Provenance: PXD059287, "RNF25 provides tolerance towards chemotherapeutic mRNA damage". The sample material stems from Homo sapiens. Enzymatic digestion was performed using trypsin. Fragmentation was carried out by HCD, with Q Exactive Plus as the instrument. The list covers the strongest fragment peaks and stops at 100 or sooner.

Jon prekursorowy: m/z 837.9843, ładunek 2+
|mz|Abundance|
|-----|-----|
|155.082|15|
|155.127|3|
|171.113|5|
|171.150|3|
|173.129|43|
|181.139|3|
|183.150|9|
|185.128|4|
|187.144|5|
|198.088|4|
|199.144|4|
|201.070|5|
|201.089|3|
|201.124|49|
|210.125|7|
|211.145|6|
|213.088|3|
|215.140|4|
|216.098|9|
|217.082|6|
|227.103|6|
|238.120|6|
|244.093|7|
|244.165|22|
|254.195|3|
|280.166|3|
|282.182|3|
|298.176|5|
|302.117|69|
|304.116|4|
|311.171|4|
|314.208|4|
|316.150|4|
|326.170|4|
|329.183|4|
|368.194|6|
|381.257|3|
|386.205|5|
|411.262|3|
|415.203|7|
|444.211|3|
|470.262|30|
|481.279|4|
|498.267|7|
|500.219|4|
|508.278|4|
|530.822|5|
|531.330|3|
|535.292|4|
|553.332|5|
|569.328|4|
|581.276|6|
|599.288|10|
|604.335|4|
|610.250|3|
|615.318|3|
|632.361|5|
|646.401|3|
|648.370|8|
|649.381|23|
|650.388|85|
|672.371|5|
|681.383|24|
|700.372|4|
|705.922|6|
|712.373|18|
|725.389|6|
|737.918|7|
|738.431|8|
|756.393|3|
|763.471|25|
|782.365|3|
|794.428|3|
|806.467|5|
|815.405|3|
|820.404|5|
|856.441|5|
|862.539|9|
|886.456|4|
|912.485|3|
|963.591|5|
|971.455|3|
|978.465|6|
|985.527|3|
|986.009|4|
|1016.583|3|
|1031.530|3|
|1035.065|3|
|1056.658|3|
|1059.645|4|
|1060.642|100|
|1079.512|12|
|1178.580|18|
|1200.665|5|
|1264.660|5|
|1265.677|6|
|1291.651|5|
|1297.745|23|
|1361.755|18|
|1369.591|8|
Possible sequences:
  TVIPGM[+15.9949]PTVIPPGLTR[+10.0083]	99%
PTMs: oxidation on M6 and a heavy SILAC label on R16; Calculated monoisotopic mass: 1673.9414 Da; Explained intensity: 64%; Measured neutral mass: 1673.954 Da; Residues the ladder does not order: T1-V2, P12-T15
Ions assigned: 185.128: y1, 553.332: y5, 650.388: y6, 763.471: y7, 862.539: y8, 963.591: y9, 1060.642: y10, 530.822: y10++, 604.335: y11++, 1361.755: y13, 681.383: y13++, 737.918: y14++, 201.124: b2, 314.208: b3, 411.262: b4, 615.318: b6, 712.373: b7, 912.485: b9, 1297.745: y13-CH4SO, 649.381: y13-CH4SO++, 672.371: y13-H2O++, 705.922: y14-CH4SO++, 648.370: b7-CH4SO, 173.129: a2, 155.082: internal PG, 171.113: internal GL, 183.150: internal IP-CO, 187.144: internal LT-CO, 211.145: internal IP, 215.140: internal LT, 280.166: internal PTV-H2O, 298.176: internal PTV, 302.117: internal PGM[+15.9949], 415.203: internal IPGM[+15.9949], 500.219: internal PGM[+15.9949]PT, 599.288: internal PGM[+15.9949]PTV